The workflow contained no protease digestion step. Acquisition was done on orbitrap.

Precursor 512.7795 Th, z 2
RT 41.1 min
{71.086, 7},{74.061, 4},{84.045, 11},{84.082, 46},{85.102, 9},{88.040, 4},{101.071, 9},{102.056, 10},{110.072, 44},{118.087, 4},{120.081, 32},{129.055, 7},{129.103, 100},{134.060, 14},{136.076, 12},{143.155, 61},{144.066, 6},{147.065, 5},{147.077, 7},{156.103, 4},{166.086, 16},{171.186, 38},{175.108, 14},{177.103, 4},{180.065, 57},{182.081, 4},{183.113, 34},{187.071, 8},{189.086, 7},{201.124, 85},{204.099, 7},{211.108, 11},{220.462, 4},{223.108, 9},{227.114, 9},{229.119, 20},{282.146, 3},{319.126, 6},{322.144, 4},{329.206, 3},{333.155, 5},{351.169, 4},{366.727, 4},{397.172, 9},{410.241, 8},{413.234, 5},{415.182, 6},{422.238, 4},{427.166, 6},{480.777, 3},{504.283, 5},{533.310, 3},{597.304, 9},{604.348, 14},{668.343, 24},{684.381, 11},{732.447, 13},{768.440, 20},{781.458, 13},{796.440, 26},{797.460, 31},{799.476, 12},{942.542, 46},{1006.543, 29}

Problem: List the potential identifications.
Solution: EVKAKFM[Oxidation]GV 0.99

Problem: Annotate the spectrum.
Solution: a2 201.12; imm. K-NH3 84.08; imm. F 120.08; y7 796.44; y6 668.34; b2 229.12; y2 175.11; y6-CH4SO 604.35; y7-CH4SO 732.45; b2-H2O 211.11; imm. E-H2O 84.05; a1 102.06; y5 597.30; b4-H2O 410.24; y1 118.09; y3 322.14; precursor-CH4SO^2 480.78; y5-CH4SO 533.31

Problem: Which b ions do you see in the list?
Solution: b2.

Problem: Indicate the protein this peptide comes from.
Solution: Ras GTPase-activating-like protein IQGAP1 (IQGAP1, P46940), residues 1602 to 1610.